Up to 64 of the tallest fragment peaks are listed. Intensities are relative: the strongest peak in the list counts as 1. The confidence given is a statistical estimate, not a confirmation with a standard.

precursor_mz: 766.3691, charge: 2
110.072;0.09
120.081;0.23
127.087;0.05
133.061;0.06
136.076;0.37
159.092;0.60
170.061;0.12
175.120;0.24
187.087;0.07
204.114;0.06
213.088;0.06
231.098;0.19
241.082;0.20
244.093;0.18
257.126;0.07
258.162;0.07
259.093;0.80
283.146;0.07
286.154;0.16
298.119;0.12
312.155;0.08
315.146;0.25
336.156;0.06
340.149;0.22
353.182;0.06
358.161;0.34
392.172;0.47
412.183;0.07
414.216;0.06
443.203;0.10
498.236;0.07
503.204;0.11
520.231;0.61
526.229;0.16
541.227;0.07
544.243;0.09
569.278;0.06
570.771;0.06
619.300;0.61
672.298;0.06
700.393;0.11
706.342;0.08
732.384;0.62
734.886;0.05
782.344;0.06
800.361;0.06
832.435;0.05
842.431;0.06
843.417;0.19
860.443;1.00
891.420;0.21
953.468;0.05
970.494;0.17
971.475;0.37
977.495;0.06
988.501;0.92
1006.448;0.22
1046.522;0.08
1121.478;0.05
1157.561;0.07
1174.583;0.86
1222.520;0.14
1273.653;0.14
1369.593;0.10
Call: EEVWQQLVQGC(cam)R
Assignment confidence: secure, 99%
Chemical formula: C65H102N20O21S | Calculated monoisotopic mass: 1530.7249 Da | Precursor mass error: -0.8 ppm | Bonds covered: 9 of 11 | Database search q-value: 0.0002 | Taxon: Streptomyces rimosus | Measured neutral mass: 1530.724 Da
Ion assignments: y1 +R = 175.120, y3 +GC(cam) = 392.172, y4 +Q = 520.231, y5 +V = 619.300, y6 +L = 732.384, y7 +Q = 860.443, y8 +Q = 988.501, y9 +W = 1174.583, y10 +V = 1273.653, b2 +EE = 259.093, b3 +V = 358.161, b4 +W = 544.243, b5 +Q = 672.298, b6 +Q = 800.361, y4-NH3 = 503.204, y7-NH3 = 843.417, y8-NH3 = 971.475, y9-NH3 = 1157.561, b2-H2O = 241.082, b3-H2O = 340.149, b4-H2O = 526.229, b6-H2O = 782.344, a2 = 231.098, int(QQ) = 257.126, int(VW-CO) = 258.162, int(VW) = 286.154, int(WQ) = 315.146, int(VWQ) = 414.216, int(WQQ) = 443.203, imm(W) = 159.092

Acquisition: The sample was taken from Streptomyces rimosus subsp. rimosus. Sample conditions: material: cells. For digestion, trypsin was used. Data were collected on Q Exactive HF. Fragment peaks have been charge-reduced to 1+ wherever their charge could be determined.